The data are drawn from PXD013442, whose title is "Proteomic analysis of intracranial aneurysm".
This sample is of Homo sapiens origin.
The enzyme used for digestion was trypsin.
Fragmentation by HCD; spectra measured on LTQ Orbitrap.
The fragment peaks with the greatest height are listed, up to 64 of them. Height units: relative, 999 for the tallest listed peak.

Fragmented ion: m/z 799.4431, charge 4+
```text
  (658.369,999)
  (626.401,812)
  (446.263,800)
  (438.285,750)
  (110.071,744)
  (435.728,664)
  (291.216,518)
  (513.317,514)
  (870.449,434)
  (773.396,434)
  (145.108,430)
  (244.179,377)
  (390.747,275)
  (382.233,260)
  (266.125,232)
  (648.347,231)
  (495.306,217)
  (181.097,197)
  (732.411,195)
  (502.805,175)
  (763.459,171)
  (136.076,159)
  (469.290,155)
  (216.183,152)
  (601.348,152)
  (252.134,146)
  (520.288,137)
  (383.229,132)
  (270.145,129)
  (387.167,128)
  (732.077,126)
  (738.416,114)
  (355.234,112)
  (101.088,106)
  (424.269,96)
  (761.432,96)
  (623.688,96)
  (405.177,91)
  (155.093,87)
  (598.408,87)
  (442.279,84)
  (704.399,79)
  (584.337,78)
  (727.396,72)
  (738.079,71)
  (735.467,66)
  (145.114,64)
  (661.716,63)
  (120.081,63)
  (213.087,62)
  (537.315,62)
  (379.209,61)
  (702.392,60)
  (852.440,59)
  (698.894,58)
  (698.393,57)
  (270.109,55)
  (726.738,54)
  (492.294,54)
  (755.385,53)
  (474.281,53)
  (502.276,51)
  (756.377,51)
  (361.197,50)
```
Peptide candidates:
- (itraq4)-VPTAIHQLYLDSNK(itraq4)IETIPN(deam)GYFK(itraq4) (prob. 0.99)
Modified residues: an iTRAQ 4-plex tag on the N-terminus, an iTRAQ 4-plex tag on K14, deamidation on N20 and an iTRAQ 4-plex tag on K24
Chemical formula: C140[13C]9H232N33[15N]3O41
Calculated monoisotopic mass: 3193.7389 Da
Mass error: +1.4 ppm
Matched intensity: 84%
Backbone bonds with an ion: 18 of 23
Organism: Homo sapiens
Observed mass: 3193.743 Da
Order not fixed by the main ion series: P2-T3, L10-D11, S12-K14, I15-E16
What each peak is: 291.22 is y1; 438.29 is y2; 601.35 is y3; 658.37 is y4; 773.40 is y5; 870.45 is y6; 435.73 is y6^2+; 244.18 is b1; 442.28 is b3; 513.32 is b4; 626.40 is b5; 763.46 is b6; 382.23 is b6^2+; 446.26 is b7^2+; 502.81 is b8^2+; 584.34 is b9^2+; 698.39 is b11^2+; 623.69 is b14^3+; 704.40 is b16^3+; 738.08 is b17^3+; 756.38 is y5-NH3; 424.27 is b3-H2O; 495.31 is b4-H2O; 216.18 is a1; 598.41 is a5; 735.47 is a6; 213.09 is PN(deam) internal; 252.13 is PTA-H2O internal; 266.13 is HQ internal; 270.11 is PN(deam)G internal; 270.15 is PTA internal; 379.21 is IHQ internal; 383.23 is PTAI internal; 474.28 is SNK(itraq4) internal; 492.29 is IHQL internal; 520.29 is PTAIH internal; 648.35 is PTAIHQ internal; 110.07 is imm(H); 120.08 is imm(F); 136.08 is imm(Y); 145.11 is whole tag; 698.89 is b11^2+ isotope; 738.42 is b17^3+ isotope